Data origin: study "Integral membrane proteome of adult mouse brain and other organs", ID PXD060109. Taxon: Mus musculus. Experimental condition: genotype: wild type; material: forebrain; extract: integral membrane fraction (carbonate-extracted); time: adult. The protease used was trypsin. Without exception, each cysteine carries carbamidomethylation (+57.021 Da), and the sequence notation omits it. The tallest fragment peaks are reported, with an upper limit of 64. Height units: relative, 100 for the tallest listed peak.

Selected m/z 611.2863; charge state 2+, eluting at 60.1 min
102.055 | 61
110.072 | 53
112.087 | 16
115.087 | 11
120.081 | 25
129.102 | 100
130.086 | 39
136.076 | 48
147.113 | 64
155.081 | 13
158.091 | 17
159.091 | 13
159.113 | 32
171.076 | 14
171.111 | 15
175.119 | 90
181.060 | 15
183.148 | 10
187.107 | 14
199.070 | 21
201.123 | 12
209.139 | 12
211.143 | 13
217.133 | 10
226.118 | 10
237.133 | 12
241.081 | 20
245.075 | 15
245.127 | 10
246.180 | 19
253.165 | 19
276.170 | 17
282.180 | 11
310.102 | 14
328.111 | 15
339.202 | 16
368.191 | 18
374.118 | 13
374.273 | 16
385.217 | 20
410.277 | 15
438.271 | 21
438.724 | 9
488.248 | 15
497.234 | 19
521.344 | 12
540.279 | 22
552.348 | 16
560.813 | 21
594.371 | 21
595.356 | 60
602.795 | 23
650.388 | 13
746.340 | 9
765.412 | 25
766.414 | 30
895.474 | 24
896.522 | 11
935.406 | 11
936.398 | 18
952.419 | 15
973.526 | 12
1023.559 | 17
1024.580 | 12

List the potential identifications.
[Gln->pyro-Glu]-QSEEDEFKVK, 99%

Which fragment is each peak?
imm(E) 102.055
imm(F) 120.081
y1-H2O 129.102
y1-NH3 130.086
y1 147.113
a2 171.076
b2-H2O 181.060
b2 199.070
y2 246.180
b3-H2O 310.102
b3 328.111
internal EED 374.118
y3 374.273
y7-H2O++ 438.724
y4 521.344
y5 650.388
y6 765.412

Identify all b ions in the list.
b2 and b3.

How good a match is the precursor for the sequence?
theoretical_mz=611.2853; error=+1.6 ppm.